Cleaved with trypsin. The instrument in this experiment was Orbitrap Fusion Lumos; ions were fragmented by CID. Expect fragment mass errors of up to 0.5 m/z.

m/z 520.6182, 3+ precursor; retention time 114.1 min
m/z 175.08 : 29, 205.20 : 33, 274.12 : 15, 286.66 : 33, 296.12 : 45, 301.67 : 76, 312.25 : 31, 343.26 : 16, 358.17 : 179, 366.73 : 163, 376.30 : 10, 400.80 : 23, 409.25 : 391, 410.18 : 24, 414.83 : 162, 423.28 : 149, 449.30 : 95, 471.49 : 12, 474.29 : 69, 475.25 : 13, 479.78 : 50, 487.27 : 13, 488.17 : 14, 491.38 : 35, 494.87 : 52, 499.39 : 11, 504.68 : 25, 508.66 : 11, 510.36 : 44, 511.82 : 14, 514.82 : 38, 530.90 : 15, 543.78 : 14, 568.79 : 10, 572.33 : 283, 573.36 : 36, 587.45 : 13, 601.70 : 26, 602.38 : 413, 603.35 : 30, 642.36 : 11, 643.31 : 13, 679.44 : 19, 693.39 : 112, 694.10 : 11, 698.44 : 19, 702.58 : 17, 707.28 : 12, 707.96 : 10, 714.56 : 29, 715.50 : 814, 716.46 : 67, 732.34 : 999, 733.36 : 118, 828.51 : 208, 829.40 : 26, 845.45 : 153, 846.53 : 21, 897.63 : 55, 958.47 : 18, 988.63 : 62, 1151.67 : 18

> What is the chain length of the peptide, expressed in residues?
Number of residues: 10.

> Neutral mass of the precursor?
The m/z less the proton mass (1.00728), all multiplied by 3, is 1558.833 Da.

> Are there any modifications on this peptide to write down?
Yes. Mods: a TMT 6/10/11-plex tag on the N-terminus and carbamidomethylation on C6.

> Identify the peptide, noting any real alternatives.
(+229.16)-LMQLIC(+57.02)YPHR (0.99)

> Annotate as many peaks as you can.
{"175.08": "y1", "205.20": "y3²⁺", "286.66": "y4²⁺", "312.25": "y2", "366.73": "y5²⁺", "409.25": "y3", "410.18": "y3 M+1", "414.83": "b5²⁺", "423.28": "y6²⁺", "474.29": "b2", "475.25": "b2 M+1", "479.78": "y7²⁺", "494.87": "b6²⁺", "514.82": "parent-H2O³⁺", "572.33": "y4", "573.36": "y4 M+1", "602.38": "b3", "603.35": "b3 M+1", "693.39": "b9²⁺", "715.50": "b4", "716.46": "b4 M+1", "732.34": "y5", "733.36": "y5 M+1", "828.51": "b5", "829.40": "b5 M+1", "845.45": "y6", "846.53": "y6 M+1", "958.47": "y7", "988.63": "b6", "1151.67": "b7"}

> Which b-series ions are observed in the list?
b2, b3, b4, b5, b6, b7 and b9.

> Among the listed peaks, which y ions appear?
y1, y2, y3, y4, y5, y6 and y7.

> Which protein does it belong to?
Mediator of RNA polymerase II transcription subunit 12 (MED12, Q93074), residues 1320 to 1329.

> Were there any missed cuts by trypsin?
There are none.